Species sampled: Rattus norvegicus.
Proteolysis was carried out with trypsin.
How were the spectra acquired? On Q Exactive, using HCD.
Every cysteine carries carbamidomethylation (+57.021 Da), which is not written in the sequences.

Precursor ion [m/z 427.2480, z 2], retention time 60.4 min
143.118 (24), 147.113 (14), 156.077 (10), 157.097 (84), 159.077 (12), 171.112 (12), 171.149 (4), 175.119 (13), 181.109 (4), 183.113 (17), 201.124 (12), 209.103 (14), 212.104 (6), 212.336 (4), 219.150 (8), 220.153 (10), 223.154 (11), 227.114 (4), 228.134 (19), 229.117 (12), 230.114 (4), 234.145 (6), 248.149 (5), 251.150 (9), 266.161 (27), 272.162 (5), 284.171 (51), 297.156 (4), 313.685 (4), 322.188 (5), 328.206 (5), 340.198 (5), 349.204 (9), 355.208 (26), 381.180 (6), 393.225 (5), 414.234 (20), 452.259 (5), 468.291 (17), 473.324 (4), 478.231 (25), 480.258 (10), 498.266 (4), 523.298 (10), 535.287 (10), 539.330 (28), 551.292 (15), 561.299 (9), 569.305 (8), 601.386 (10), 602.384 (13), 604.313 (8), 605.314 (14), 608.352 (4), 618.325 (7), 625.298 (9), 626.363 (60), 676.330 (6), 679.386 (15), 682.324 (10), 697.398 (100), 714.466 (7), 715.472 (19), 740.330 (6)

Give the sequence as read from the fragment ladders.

Precursor m/z = 427.2480, charge = 2+, neutral mass = 852.481 Da.

y ladder, starting at 19.018 for water plus a proton, read from the C-terminus:
y1 147.113: +128.095 = K
y2 284.171: +137.058 = H
y3 355.208: +71.037 = A
y4 468.291: +113.083 = L/I
y5 539.330: +71.039 = A
y6 626.363: +87.033 = S
y7 697.398: +71.035 = A
From the final y ion to the full peptide (MH+): 156.09 = tentatively R, or G + V, order unknown

The b ladder begins at 1.007 (a proton) and is read from the N-terminus:
b? 157.097: +156.090 = tentatively R, or G + V, order unknown
b? 228.134: +71.037 = A

Partial sequence: {156.090}ASALAHK. Any L could be I.

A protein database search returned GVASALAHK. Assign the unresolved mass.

GV weighs 156.090, for the gap of 156.090.
Calculated mass 852.482 Da; observed 852.481 Da.

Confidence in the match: almost certain, 99%
Peak annotations: internal-VA-CO (143.118) | y_1+ (147.113) | b_2+ (157.097) | internal-AS (159.077) | internal-VA (171.112) | internal-AH-CO (181.109) | internal-AH (209.103) | internal-ASA-H2O (212.104) | b_3+ (228.134) | internal-ASA (230.114) | y_2-H2O+ (266.161) | internal-SAL (272.162) | y_2+ (284.171) | b_4-H2O+ (297.156) | y_6++ (313.685) | internal-LAH (322.188) | y_7-H2O++ (340.198) | y_7++ (349.204) | y_3+ (355.208) | internal-ALAH (393.225) | y_4+ (468.291) | y_5+ (539.330) | y_6-H2O+ (608.352) | y_6+ (626.363) | y_7-H2O+ (679.386) | y_7+ (697.398)